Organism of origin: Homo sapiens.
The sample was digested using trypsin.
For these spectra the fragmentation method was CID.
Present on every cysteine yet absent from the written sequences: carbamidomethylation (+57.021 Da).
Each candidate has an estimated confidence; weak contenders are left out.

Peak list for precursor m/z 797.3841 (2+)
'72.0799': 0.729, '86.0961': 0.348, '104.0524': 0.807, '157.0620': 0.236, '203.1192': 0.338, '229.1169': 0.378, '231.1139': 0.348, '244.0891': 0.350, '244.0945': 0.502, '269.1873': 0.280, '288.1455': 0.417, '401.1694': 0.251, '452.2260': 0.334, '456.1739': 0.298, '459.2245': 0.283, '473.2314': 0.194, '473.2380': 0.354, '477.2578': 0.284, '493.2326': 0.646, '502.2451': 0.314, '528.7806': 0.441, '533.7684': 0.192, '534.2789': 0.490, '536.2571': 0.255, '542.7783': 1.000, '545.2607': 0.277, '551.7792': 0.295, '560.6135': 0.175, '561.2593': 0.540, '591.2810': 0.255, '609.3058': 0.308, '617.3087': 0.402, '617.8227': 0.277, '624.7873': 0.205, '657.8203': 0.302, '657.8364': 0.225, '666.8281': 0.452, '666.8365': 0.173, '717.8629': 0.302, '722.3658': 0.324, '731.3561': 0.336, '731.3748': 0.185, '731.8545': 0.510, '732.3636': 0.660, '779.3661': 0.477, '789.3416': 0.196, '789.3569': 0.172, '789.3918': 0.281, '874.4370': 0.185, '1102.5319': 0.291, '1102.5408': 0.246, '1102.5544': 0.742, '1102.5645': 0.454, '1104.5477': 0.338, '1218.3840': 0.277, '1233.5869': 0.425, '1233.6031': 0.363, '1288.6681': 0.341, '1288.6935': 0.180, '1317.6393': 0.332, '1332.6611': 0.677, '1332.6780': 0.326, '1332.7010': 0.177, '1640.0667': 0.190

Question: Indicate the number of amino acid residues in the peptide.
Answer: A total of 14 residues.

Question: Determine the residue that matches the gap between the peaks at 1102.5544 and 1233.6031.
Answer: Observed 131.0487, residue mass 131.0405, matched to methionine (M).

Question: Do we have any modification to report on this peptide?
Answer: Negative.

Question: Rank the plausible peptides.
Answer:
  MRPSTDTITVMVEN - 99%

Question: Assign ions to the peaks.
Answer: 591.2810 -> y5, 731.8545 -> y13++, 288.1455 -> b2, 789.3569 -> b7, 502.2451 -> b9++, 1102.5544 -> b10, 551.7792 -> b10++, 1233.6031 -> b11, 617.3087 -> b11++, 1332.6611 -> b12, 666.8365 -> b12++, 731.3561 -> b13++, 244.0945 -> y2-H2O, 493.2326 -> b9-H2O++, 542.7783 -> b10-H2O++, 657.8364 -> b12-H2O++, 203.1192 -> internal VM-CO, 229.1169 -> internal VE, 231.1139 -> internal VM, 459.2245 -> internal VMVE, 72.0799 -> immonium V, 86.0961 -> immonium L/I, 104.0524 -> immonium M

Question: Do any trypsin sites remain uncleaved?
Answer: Count: 0.

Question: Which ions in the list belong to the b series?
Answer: b2, b7, b9, b10, b11, b12 and b13.

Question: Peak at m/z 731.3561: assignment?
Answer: You are looking at b13++ at m/z 731.3561, which corresponds to the first 13 residues (MRPSTDTITVMVE), charge 2+.

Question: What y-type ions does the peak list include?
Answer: y5 and y13.